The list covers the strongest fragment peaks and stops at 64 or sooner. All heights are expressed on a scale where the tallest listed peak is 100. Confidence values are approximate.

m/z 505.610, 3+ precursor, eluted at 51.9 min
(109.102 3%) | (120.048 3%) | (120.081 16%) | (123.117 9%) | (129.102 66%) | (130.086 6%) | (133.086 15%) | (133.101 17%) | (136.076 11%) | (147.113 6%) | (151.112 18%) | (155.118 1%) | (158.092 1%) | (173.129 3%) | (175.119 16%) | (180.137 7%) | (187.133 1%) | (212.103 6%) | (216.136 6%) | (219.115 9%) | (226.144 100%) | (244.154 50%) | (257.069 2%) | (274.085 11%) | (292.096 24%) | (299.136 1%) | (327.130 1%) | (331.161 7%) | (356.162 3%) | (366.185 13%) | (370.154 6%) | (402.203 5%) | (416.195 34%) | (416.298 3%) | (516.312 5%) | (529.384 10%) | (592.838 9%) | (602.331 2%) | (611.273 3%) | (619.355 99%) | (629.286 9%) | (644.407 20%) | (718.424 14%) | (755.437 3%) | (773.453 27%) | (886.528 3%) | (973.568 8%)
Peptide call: SKDPNSLEDLLRK
Confidence: 99%
Modifications: none; Elemental formula: C64H111N19O23; Calculated mass: 1513.8100 Da; Matched intensity: 27%; Cleavages seen: 9 of 12; Order not fixed by the main ion series: S1-K2, P4-N5, L11-R12
Marked peaks:
129.102: y1-H2O
130.086: y1-NH3
147.113: y1
216.136: b2
331.161: b3
416.298: y3
529.384: y4
592.838: y10++
611.273: b6-H2O
629.286: b6
644.407: y5
755.437: y6-H2O
773.453: y6
886.528: y7
973.568: y8

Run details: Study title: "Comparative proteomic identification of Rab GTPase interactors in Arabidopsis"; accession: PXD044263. Sample source (organism): Arabidopsis thaliana. Conditions of this sample: strain: Col-0; material: roots; treatment: naphthyl acetic acid; dose: 5 µM; time: 3 days after treatment (17 days growth); medium: 0.3x Murashige and Skoog, 1% sucrose, liquid; extract: anti-GFP co-immunoprecipitation of crosslinked microsomes. Cleavage enzyme: trypsin. For these measurements the instrument was Q Exactive.